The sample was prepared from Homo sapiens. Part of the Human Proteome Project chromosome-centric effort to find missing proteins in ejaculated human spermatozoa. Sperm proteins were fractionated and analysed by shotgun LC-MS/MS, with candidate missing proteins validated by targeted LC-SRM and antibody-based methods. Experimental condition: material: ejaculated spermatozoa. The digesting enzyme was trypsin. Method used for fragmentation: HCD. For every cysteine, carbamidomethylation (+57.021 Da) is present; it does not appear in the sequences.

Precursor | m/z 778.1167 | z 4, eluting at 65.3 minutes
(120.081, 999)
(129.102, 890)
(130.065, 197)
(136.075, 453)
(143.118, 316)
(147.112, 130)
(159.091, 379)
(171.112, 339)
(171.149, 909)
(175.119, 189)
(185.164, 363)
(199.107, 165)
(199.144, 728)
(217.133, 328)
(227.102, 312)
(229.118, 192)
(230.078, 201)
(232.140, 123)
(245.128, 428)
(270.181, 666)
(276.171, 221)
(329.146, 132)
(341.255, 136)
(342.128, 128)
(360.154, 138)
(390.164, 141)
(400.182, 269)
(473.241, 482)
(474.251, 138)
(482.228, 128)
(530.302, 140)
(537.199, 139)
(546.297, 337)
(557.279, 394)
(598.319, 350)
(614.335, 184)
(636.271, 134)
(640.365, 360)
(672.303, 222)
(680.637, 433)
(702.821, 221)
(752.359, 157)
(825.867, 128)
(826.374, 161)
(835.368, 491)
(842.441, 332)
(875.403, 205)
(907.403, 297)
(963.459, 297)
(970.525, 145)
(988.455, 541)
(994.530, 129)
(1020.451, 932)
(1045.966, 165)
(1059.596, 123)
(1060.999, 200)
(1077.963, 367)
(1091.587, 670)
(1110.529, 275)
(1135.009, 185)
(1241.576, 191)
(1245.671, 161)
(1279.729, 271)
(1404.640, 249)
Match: VVAVNDPFIDPEYM[Oxidation]VYMFKYDSTHGR
Posterior probability: 99%
Explained intensity: 73%; From protein: Glyceraldehyde-3-phosphate dehydrogenase, testis-specific (GAPDHS, O14556); Protein positions: 101-126
Fragment annotation: 120.081 is imm. F; 1020.451 is y16(2+); 171.149 is a2; 199.144 is b2; 270.181 is b3; 988.455 is y16-CH4SO(2+); 835.368 is y7; 473.241 is internal DPFI; 136.075 is imm. Y; 680.637 is y16(3+); 245.128 is internal PF; 557.279 is y5; 1077.963 is y17(2+); 598.319 is b6; 171.112 is internal VA; 842.441 is b8; 217.133 is internal PF-CO; 143.118 is internal VA-CO; 227.102 is internal PE; 907.403 is y14(2+); 963.459 is y8; 1110.529 is y9; 400.182 is internal AVND; 1404.640 is y11; 672.303 is y6; 276.171 is internal FK; 702.821 is y11(2+); 875.403 is y14-CH4SO(2+); 230.078 is internal ND; 229.118 is internal ID; 1241.576 is y10; 175.119 is y1; 199.107 is internal PE-CO; 1045.966 is y17-CH4SO(2+); 826.374 is y13(2+) 13C; 752.359 is y12(2+); 390.164 is internal PEY; 537.199 is internal PEYM[Oxidation]; 360.154 is internal DPF; 636.271 is internal PEYM[Oxidation]V; 329.146 is internal VND; 342.128 is internal DPE; 825.867 is y13(2+); 232.140 is y2